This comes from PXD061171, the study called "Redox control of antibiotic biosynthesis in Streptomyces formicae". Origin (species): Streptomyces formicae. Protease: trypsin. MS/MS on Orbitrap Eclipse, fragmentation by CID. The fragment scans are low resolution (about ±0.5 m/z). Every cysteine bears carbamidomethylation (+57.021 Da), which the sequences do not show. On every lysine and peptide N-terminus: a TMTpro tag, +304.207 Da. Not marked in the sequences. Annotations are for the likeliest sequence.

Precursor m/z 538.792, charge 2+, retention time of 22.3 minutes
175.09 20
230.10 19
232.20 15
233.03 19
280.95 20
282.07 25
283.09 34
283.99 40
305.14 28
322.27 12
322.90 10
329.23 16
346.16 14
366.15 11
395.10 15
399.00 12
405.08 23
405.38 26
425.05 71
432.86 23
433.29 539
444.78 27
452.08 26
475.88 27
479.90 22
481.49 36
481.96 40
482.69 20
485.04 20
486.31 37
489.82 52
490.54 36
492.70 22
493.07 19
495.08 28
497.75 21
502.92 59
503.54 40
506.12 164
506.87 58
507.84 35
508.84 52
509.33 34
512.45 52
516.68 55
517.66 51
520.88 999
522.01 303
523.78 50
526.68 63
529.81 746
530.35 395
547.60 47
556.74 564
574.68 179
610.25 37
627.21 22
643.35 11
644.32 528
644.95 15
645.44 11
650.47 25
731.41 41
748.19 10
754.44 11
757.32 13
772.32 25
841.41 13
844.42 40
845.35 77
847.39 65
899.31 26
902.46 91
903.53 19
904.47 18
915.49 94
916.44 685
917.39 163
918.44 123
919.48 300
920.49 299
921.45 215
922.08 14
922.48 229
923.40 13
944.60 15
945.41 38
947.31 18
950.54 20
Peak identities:
175.09	y1+ +R
644.32	y6+
731.41	b4+
845.35	b5+ +N
902.46	b6+ +G
405.38	a1+
433.29	b1+ or y4+
529.81	precursor-H2O++
903.53	b6+ iso1
Peptide matches:
* QPNSNGR - 99%
Modifications: only the fixed ones; Explained intensity: 24%; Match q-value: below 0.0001; Protein: Zinc carboxypeptidase (KY5_5133c, A0A291QEK4); Organism: Streptomyces formicae; Precursor neutral mass: 1075.569 Da; Order taken from the database: P2-S4